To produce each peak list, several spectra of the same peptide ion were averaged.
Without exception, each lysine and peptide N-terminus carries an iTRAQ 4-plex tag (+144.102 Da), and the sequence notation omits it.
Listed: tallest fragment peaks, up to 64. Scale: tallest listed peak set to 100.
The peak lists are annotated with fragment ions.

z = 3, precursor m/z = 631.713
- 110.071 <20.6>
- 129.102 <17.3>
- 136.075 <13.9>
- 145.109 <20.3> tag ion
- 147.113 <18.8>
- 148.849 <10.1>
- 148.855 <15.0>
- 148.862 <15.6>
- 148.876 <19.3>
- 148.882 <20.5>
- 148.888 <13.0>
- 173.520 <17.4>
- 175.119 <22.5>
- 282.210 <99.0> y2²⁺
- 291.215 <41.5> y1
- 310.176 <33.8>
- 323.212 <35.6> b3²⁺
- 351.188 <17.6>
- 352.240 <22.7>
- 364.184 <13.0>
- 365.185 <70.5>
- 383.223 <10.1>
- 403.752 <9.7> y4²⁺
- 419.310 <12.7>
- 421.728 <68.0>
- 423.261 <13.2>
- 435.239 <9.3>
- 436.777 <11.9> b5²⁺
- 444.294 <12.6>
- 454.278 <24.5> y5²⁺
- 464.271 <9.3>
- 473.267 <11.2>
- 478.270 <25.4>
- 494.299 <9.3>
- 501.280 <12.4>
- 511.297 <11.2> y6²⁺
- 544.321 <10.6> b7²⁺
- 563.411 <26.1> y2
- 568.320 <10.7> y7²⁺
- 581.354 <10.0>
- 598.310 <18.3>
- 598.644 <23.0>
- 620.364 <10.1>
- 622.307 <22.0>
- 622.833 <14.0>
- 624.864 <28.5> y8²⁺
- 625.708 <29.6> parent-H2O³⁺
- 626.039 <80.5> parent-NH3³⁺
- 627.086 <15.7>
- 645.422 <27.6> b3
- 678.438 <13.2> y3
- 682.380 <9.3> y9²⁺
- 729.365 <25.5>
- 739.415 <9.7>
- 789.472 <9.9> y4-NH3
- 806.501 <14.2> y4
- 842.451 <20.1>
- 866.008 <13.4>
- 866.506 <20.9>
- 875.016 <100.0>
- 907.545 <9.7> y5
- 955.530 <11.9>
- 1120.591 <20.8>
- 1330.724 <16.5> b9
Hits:
- KLDINNTQDKK	confident
Bond coverage: 9 of 10

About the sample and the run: Species of origin: Plasmodium falciparum. For these spectra the fragmentation method was HCD.